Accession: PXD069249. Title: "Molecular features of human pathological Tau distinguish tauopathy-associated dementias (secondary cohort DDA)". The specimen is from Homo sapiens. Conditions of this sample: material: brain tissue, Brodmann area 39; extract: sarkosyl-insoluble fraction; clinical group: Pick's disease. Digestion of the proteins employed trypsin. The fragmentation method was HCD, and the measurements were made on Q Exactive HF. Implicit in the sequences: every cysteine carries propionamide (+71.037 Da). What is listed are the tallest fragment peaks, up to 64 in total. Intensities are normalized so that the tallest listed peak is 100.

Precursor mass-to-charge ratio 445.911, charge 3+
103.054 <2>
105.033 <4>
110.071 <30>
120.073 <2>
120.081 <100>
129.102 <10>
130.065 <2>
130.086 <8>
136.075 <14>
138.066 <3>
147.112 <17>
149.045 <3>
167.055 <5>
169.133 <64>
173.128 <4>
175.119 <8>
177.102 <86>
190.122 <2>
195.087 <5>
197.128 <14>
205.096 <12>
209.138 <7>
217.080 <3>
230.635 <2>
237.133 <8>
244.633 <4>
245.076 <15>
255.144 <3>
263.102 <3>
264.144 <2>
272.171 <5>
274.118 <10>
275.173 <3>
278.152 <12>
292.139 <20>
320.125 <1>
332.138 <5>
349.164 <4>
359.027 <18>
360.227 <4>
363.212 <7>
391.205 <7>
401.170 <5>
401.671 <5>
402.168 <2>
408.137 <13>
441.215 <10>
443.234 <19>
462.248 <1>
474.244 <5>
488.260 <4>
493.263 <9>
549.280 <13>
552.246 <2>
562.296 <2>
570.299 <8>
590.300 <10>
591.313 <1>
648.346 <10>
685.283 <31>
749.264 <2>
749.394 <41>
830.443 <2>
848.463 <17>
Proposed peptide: PVPGHVTVSICR (confidence 99%)
Modifications: only the fixed ones
Molecular formula: C58H98N18O16S
Share of listed intensity explained: 35%
Bonds covered: 9 of 11
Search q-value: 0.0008
From protein: Alpha-2-macroglobulin (A2M, P01023)
Annotated peaks:
103.054 <2> ?
105.033 <4> ?
110.071 <30> imm(H)
120.073 <2> ?
120.081 <100> ?
129.102 <10> ?
130.065 <2> ?
130.086 <8> ?
136.075 <14> ?
138.066 <3> ?
147.112 <17> ?
149.045 <3> ?
167.055 <5> ?
169.133 <64> a2
173.128 <4> ?
175.119 <8> y1
177.102 <86> ?
190.122 <2> ?
195.087 <5> ?
197.128 <14> b2
205.096 <12> ?
209.138 <7> ?
217.080 <3> ?
230.635 <2> ?
237.133 <8> ?
244.633 <4> b5²⁺
245.076 <15> ?
255.144 <3> ?
263.102 <3> ?
264.144 <2> ?
272.171 <5> ?
274.118 <10> ?
275.173 <3> ?
278.152 <12> ?
292.139 <20> internal-PGH
320.125 <1> ?
332.138 <5> y2-NH3
349.164 <4> y2
359.027 <18> ?
360.227 <4> ?
363.212 <7> ?
391.205 <7> internal-VPGH
401.170 <5> ?
401.671 <5> ?
402.168 <2> ?
408.137 <13> ?
441.215 <10> ?
443.234 <19> ?
462.248 <1> y3
474.244 <5> ?
488.260 <4> b5
493.263 <9> y8²⁺
549.280 <13> y4
552.246 <2> ?
562.296 <2> ?
570.299 <8> y10²⁺
590.300 <10> ?
591.313 <1> ?
648.346 <10> y5
685.283 <31> ?
749.264 <2> ?
749.394 <41> y6
830.443 <2> ?
848.463 <17> y7